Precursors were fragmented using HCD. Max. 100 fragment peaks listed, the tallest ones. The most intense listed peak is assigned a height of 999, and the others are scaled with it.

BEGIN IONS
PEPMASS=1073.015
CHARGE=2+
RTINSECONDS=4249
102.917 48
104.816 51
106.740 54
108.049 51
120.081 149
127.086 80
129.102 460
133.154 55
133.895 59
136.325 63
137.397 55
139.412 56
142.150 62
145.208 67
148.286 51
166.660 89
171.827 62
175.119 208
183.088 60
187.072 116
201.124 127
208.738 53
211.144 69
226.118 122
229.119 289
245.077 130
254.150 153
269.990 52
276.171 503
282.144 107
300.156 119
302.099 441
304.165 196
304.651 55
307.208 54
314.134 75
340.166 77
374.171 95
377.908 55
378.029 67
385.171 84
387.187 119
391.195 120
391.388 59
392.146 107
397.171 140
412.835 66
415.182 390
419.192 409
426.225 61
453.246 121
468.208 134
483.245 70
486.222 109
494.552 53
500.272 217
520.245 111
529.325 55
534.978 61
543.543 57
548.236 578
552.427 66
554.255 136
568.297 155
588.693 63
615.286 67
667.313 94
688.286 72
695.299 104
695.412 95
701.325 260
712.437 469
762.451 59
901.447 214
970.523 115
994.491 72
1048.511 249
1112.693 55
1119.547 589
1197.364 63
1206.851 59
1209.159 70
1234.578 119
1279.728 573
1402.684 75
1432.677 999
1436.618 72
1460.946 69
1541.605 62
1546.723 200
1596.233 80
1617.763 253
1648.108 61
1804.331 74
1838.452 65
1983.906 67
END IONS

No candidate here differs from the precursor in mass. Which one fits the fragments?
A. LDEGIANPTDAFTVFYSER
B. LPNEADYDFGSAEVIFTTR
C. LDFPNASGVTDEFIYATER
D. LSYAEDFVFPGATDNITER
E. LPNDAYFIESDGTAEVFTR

A (LDEGIANPTDAFTVFYSER). Totals of matched b and y ions: 14 for A, 3 for B, 4 for C, 3 for D and 3 for E.

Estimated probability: 0.99
Assigned peaks: 120.081 -> F immonium; 175.119 -> y(1); 201.124 -> a(2); 229.119 -> b(2); 282.144 -> internal EGI-18; 300.156 -> internal EGI; 302.099 -> internal DEG; 304.165 -> y(2); 314.134 -> internal PTD; 374.171 -> y(3)-17; 385.171 -> internal PTDA; 387.187 -> a(4); 391.195 -> y(3); 397.171 -> b(4)-18; 415.182 -> b(4); 554.255 -> y(4); 701.325 -> y(5); 901.447 -> y(7); 1048.511 -> y(8); 1119.547 -> y(9); 1234.578 -> y(10); 1432.677 -> y(12); 1546.723 -> y(13); 1617.763 -> y(14)